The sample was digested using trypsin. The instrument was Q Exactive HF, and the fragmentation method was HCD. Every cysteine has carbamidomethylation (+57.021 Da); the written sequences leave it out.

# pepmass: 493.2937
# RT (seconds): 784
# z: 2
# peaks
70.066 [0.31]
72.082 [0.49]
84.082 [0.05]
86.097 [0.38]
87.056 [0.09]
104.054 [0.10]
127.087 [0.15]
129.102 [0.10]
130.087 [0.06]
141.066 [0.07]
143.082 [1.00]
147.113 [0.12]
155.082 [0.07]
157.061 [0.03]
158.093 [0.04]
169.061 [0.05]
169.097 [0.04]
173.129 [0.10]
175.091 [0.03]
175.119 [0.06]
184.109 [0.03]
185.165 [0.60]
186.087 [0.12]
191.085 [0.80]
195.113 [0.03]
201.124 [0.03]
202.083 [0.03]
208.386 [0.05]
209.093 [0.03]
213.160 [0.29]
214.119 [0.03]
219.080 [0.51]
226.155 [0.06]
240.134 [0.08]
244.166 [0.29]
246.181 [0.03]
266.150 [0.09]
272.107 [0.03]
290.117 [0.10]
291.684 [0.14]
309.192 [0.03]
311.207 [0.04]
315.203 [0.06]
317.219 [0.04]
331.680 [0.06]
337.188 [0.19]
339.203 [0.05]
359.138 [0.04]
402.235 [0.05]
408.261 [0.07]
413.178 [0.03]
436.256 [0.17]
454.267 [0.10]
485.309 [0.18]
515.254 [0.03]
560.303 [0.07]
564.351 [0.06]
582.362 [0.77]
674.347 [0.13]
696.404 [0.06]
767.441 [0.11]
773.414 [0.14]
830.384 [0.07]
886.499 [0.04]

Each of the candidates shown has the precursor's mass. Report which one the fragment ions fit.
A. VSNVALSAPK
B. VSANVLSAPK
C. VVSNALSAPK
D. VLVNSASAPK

The answer is VLVNSASAPK, option D.

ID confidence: high
Ions assigned:
70.066	immonium P
72.082	immonium V
84.082	immonium K-NH3
86.097	immonium L/I
87.056	immonium N
129.102	y1-H2O
130.087	y1-NH3
147.113	y1
185.165	a2
213.160	b2
226.155	y2-H2O
244.166	y2
315.203	y3
402.235	y4
408.261	b4-H2O
560.303	y6
674.347	y7
773.414	y8
886.499	y9
Probable co-eluting peptide: SMANPPAAVK (2+), giving b2 219.080, y2 246.181, b3 290.117, y3 317.219, y5 485.309, y6 582.362, y7 696.404, y8 767.441